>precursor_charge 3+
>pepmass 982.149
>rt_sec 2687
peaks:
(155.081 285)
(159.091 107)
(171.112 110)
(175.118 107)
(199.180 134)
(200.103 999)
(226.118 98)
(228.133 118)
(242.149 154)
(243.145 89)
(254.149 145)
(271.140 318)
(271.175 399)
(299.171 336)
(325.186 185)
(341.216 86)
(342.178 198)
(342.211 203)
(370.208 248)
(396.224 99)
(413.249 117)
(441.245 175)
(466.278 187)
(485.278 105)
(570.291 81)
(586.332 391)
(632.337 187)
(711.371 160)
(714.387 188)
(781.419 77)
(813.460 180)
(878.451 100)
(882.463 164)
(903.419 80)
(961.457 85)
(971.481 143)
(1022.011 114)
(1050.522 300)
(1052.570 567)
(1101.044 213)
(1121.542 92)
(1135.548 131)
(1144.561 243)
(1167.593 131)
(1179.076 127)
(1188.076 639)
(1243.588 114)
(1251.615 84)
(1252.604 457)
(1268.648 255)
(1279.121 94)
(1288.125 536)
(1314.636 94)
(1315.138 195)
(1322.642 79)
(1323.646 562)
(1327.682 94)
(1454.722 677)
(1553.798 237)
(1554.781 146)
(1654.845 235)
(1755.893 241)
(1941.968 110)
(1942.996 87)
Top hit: GAAVAAESSTGTWTTVWTDGLTSLDRYK
Estimated confidence: firm, 99%
Explained intensity: 73%
Backbone bonds with an ion: 20 of 27
Peptide ends: one end was not made by the enzyme
Stretches of unproven order: G1-A3, G20-L21, S23-D25, R26-K28
Ion assignments: 159.091: W immonium, 171.112: int AV, 200.103: b(3), 242.149: int AAV, 271.175: a(4), 299.171: b(4), 342.211: a(5), 370.208: b(5), 413.249: a(6), 441.245: b(6), 466.278: y(3), 570.291: b(7), 781.419: y(6), 878.451: y(15)^2, 882.463: y(7), 971.481: y(16)^2, 1022.011: y(17)^2, 1050.522: y(18)^2, 1052.570: y(9), 1101.044: y(19)^2, 1135.548: y(20)-H2O^2, 1144.561: y(20)^2, 1167.593: y(10), 1179.076: y(21)-H2O^2, 1188.076: y(21)^2, 1243.588: y(22)-H2O^2, 1251.615: y(11)-NH3, 1252.604: y(22)^2, 1268.648: y(11), 1279.121: y(23)-H2O^2, 1288.125: y(23)^2, 1314.636: y(24)-H2O^2, 1315.138: y(24)-NH3^2, 1323.646: y(24)^2, 1454.722: y(12), 1553.798: y(13), 1654.845: y(14), 1755.893: y(15), 1941.968: y(16)

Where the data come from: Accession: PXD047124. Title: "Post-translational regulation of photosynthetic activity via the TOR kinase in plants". This sample is of Nicotiana benthamiana origin. Recorded for this sample: material: leaf; treatment: vehicle (DMSO). Peptides were produced with trypsin as the protease. Fragment spectra were generated by HCD and measured on Q Exactive.